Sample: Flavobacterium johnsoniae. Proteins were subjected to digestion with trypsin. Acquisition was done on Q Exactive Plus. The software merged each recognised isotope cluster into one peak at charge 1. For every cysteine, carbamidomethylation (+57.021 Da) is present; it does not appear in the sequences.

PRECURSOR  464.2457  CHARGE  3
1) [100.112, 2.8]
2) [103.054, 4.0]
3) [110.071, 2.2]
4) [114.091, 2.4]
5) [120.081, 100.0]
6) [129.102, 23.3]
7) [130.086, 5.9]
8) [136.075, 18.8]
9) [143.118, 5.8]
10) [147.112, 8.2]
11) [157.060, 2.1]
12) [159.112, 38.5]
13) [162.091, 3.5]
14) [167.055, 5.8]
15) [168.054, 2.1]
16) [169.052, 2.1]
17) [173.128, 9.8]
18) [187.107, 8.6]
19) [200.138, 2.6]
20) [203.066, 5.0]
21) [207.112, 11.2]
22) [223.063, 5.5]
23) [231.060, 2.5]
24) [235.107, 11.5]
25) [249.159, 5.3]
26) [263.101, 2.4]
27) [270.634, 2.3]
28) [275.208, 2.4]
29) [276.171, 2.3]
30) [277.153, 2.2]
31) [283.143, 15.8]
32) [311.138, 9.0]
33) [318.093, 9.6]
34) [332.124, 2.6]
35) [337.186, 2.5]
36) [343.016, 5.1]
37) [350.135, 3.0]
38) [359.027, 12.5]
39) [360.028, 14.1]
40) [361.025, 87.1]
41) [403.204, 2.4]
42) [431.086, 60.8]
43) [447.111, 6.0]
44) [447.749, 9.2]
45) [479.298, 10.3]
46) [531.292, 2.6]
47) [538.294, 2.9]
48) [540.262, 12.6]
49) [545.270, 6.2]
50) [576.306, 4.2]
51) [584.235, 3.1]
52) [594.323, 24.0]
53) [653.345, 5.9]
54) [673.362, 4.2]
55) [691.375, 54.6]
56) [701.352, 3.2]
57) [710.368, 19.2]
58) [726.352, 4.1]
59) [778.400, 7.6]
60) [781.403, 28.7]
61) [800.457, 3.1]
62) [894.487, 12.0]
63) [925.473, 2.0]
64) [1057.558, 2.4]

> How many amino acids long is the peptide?
Peptide length = 12 residues.

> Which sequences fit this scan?
SVFYLAGIHNNR
Probability: 99%

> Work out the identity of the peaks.
110.071: imm. H
120.081: imm. F
136.075: imm. Y
159.112: a2
187.107: b2
270.634: y4^2
403.204: y3
447.749: y8^2
540.262: y4
653.345: y5
710.368: y6
781.403: y7
894.487: y8
1057.558: y9

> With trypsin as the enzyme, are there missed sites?
The peptide contains none.

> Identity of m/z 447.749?
m/z 447.749 corresponds to y8^2, i.e. the last 8 residues (LAGIHNNR), charge 2+.